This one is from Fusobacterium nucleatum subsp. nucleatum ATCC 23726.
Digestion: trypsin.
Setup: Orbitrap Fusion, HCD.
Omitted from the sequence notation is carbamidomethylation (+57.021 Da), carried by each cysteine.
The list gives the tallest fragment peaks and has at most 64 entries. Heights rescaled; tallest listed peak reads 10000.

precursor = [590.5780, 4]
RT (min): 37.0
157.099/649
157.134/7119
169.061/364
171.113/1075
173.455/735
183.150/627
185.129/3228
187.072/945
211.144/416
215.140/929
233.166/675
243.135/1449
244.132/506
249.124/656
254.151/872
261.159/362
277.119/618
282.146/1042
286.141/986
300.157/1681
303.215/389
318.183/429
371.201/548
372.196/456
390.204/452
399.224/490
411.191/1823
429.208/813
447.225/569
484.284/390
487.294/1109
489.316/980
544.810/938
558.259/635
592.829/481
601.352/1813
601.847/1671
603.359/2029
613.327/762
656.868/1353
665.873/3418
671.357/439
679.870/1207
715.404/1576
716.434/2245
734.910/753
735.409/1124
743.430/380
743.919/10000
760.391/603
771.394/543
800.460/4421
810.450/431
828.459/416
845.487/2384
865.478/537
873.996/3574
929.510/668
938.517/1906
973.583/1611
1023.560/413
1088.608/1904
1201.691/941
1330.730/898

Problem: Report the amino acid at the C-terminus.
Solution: Lysine, i.e. K.

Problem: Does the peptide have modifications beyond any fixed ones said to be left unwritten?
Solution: No modification to report.

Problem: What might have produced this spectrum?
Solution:
- ALEGLEFLGVELDKEINSVRK: 0.99

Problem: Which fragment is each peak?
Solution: y(2) 303.22, y(4) 489.32, y(5) 603.36, y(7) 845.49, y(8) 973.58, y(8)++ 487.29, y(9) 1088.61, y(9)++ 544.81, y(10) 1201.69, y(10)++ 601.35, y(11) 1330.73, y(11)++ 665.87, y(12)++ 715.40, y(13)++ 743.92, y(14)++ 800.46, y(15)++ 874.00, y(16)++ 938.52, y(18)++ 1023.56, b(2) 185.13, b(5) 484.28, b(6) 613.33, b(7) 760.39, y(7)-NH3 828.46, y(11)-H2O++ 656.87, y(13)-H2O++ 734.91, y(13)-NH3++ 735.41, y(15)-NH3++ 865.48, y(16)-H2O++ 929.51, a(2) 157.13, internal-GV 157.10, internal-EG-H2O 169.06, internal-GL 171.11, internal-EG 187.07, internal-LE-CO 215.14, internal-FL-CO 233.17, internal-LE 243.14, internal-DK 244.13, internal-EF-CO 249.12, internal-FL 261.16, internal-EF 277.12, internal-LEG-H2O 282.15, internal-GVE 286.14, internal-LEG 300.16, internal-FLG 318.18, internal-LEF-H2O 372.20, internal-LEF 390.20, internal-LGVE 399.22, internal-GLEF 447.23

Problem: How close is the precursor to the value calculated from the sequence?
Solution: The calculated value is m/z 590.5771, and the resulting error is +1.4 ppm.

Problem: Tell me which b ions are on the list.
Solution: b2, b5, b6 and b7.

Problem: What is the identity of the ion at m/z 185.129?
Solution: m/z 185.129 is b(2): the first 2 residues (AL), charge 1+.